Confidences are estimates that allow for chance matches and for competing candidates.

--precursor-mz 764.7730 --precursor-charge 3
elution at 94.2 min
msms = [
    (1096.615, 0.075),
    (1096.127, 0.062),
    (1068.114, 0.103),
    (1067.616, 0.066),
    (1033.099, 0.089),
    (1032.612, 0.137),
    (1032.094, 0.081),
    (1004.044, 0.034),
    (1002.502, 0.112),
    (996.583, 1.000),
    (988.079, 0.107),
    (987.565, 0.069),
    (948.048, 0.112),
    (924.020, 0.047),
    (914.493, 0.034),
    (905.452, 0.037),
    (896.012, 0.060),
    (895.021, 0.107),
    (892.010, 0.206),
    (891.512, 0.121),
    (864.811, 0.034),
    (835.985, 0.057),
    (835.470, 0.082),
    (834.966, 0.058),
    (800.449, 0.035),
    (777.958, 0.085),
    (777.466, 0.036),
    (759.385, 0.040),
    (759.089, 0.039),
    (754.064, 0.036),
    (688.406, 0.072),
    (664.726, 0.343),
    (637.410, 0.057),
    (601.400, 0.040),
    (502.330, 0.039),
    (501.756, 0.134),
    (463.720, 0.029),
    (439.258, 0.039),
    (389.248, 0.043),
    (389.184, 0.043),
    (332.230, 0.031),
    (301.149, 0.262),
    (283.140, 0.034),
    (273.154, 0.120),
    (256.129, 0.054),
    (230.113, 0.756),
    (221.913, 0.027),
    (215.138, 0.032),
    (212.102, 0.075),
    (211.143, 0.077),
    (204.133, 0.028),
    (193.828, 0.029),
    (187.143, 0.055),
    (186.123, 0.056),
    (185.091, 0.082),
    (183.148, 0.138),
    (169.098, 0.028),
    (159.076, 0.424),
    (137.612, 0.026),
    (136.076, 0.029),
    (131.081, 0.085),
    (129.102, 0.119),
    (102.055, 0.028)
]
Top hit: TGAAPIIDVVRSGYYKVLGKGK 99%
Modified residues: none | Molecular formula: C105H174N28O29 | Intensity explained: 69% | Bond coverage: 13 of 21 | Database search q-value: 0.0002 | Protein: Large ribosomal subunit protein uL15 (RPL27A, P46776) | Residues: 95-116 | Neutral mass: 2291.297 Da | Residues the ladder does not order: V9-K16, G21-K22
Fragment matches: y1-H2O = 129.102, a2 = 131.081, imm. Y = 136.076, b2 = 159.076, internal-AP = 169.098, internal-PI-CO = 183.148, y2-H2O = 186.123, y2 = 204.133, internal-PI = 211.143, b3-H2O = 212.102, b3 = 230.113, a4 = 273.154, b4-H2O = 283.140, b4 = 301.149, y3 = 332.230, y4 = 389.248, y5 = 502.330, y6 = 601.400, parent-NH3+++ = 759.089, y14++ = 777.466, y15++ = 834.966, y15++ isotope = 835.470, y16++ = 891.512, y16++ isotope = 892.010, y17++ = 948.048, y18-H2O++ = 987.565, y18-NH3++ = 988.079, y18++ = 996.583, y19++ = 1032.094, y20++ = 1067.616, y20++ isotope = 1068.114, y21++ = 1096.127

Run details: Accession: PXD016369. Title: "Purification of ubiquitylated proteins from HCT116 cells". The sample was prepared from Homo sapiens. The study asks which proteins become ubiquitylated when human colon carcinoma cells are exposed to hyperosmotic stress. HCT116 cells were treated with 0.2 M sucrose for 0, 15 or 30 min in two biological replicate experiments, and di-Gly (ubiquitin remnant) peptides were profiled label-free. Sample conditions: strain: HCT116; material: cells; health: colon carcinoma; treatment: untreated; dose: 0 M; time: 0 min; extract: di-Gly peptide enrichment of TUBE-captured ubiquitylated proteins. Protein cleavage by trypsin. Spectra were acquired on Q Exactive.